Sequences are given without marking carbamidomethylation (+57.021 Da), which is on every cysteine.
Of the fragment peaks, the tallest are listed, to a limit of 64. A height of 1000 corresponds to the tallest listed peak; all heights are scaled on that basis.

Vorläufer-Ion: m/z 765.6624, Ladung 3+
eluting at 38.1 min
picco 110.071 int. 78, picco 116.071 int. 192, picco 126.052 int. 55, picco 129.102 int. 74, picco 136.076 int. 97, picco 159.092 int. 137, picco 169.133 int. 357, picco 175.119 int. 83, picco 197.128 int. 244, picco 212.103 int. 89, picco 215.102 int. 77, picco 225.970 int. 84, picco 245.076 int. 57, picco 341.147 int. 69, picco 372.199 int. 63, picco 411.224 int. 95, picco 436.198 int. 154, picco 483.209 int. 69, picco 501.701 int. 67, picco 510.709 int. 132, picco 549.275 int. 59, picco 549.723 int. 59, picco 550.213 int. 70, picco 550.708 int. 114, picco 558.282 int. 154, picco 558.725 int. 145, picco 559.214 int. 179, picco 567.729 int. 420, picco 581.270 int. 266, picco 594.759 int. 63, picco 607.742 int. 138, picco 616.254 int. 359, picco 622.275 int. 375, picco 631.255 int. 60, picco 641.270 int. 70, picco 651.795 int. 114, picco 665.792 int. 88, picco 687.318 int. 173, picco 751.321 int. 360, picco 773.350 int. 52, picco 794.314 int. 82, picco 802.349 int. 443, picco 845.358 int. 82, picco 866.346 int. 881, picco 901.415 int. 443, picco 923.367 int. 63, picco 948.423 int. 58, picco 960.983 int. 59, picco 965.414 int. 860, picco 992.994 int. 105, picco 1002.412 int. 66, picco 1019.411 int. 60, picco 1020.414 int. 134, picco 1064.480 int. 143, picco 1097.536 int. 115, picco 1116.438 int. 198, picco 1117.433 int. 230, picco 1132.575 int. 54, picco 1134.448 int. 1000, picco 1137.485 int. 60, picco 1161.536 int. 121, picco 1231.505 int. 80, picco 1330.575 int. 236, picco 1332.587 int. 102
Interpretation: NPEYHGFSSDPVVDEWNM(ox)R, 99%
Modifications: oxidation on M18
Monoisotopic mass: 2293.9698 Da
Precursor error: -1.9 ppm
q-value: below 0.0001
Observed mass: 2293.965 Da
Stretches of unproven order: N1-P2, Y4-H5, G6-F7, N17-M18
Ions assigned:
picco 110.071 int. 78 "immonium H", picco 116.071 int. 192 "?", picco 126.052 int. 55 "?", picco 129.102 int. 74 "?", picco 136.076 int. 97 "immonium Y", picco 159.092 int. 137 "immonium W", picco 169.133 int. 357 "internal PV-CO", picco 175.119 int. 83 "y1", picco 197.128 int. 244 "internal PV", picco 212.103 int. 89 "b2", picco 215.102 int. 77 "internal VD", picco 225.970 int. 84 "?", picco 245.076 int. 57 "internal DE", picco 341.147 int. 69 "b3", picco 372.199 int. 63 "y3-CH4SO", picco 411.224 int. 95 "internal DPVV", picco 436.198 int. 154 "y3", picco 483.209 int. 69 "y7 2+", picco 501.701 int. 67 "b9-NH3 2+", picco 510.709 int. 132 "?", picco 549.275 int. 59 "y9-CH4SO 2+", picco 549.723 int. 59 "?", picco 550.213 int. 70 "?", picco 550.708 int. 114 "?", picco 558.282 int. 154 "y4-CH4SO", picco 558.725 int. 145 "b10-H2O 2+", picco 559.214 int. 179 "b10-NH3 2+", picco 567.729 int. 420 "b10 2+", picco 581.270 int. 266 "y9 2+", picco 594.759 int. 63 "?", picco 607.742 int. 138 "b11-NH3 2+", picco 616.254 int. 359 "b11 2+", picco 622.275 int. 375 "y4", picco 631.255 int. 60 "?", picco 641.270 int. 70 "b5", picco 651.795 int. 114 "?", picco 665.792 int. 88 "b12 2+", picco 687.318 int. 173 "y5-CH4SO", picco 751.321 int. 360 "y5", picco 773.350 int. 52 "?", picco 794.314 int. 82 "?", picco 802.349 int. 443 "y6-CH4SO", picco 845.358 int. 82 "b7", picco 866.346 int. 881 "y6", picco 901.415 int. 443 "y7-CH4SO", picco 923.367 int. 63 "?", picco 948.423 int. 58 "?", picco 960.983 int. 59 "?", picco 965.414 int. 860 "y7", picco 992.994 int. 105 "?", picco 1002.412 int. 66 "?", picco 1019.411 int. 60 "b9", picco 1020.414 int. 134 "?", picco 1064.480 int. 143 "y8", picco 1097.536 int. 115 "y9-CH4SO", picco 1116.438 int. 198 "b10-H2O", picco 1117.433 int. 230 "b10-NH3", picco 1132.575 int. 54 "?", picco 1134.448 int. 1000 "b10", picco 1137.485 int. 60 "?", picco 1161.536 int. 121 "y9", picco 1231.505 int. 80 "b11", picco 1330.575 int. 236 "b12", picco 1332.587 int. 102 "?"

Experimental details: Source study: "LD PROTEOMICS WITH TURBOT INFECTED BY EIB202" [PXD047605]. Sample organism: Scophthalmus maximus. The sample: material: liver lipid droplets; time: 48 hours post-injection; treatment: PBS injection (control). The proteins were cleaved with trypsin. Fragment spectra were generated by HCD and measured on Q Exactive HF.